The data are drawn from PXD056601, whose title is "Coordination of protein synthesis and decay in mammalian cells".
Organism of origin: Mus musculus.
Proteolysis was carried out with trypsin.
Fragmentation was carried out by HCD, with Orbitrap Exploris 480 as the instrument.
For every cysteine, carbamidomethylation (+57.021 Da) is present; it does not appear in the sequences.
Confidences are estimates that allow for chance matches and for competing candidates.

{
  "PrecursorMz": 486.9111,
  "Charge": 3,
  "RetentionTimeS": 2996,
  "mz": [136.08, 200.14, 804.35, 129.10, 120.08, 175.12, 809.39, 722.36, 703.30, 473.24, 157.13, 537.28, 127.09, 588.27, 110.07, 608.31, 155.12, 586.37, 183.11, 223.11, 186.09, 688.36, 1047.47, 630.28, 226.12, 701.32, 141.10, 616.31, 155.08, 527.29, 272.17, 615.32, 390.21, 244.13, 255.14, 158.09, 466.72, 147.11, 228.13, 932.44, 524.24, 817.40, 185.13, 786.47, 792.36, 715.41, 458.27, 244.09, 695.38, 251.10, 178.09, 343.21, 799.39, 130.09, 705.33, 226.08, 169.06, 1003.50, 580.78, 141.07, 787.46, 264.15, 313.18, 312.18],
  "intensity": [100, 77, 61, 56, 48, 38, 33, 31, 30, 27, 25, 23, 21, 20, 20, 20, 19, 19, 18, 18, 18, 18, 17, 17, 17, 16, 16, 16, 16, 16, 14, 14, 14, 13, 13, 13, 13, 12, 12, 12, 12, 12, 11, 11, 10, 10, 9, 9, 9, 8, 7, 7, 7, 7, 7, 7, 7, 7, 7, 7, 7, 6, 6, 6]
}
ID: NIALDKTDDSNPR (almost certain)
Calculated mass: 1457.7110 Da
Matched intensity: 28%
Protein's organism: Mus musculus
Stretches of unproven order: N1-I2, D9-N11
Identified fragments:
158.09,y1-NH3
175.12,y1
200.14,a2
228.13,b2
255.14,y2-NH3
272.17,y2
466.72,y8++
524.24,y9++
580.78,y10++
588.27,y5
703.30,y6
804.35,y7
932.44,y8
1047.47,y9
Probably mixed in: YSNAFTNR [z=2] - b2 251.10, y3 390.21, y4 537.28, y5 608.31, y6 722.36, y7 809.39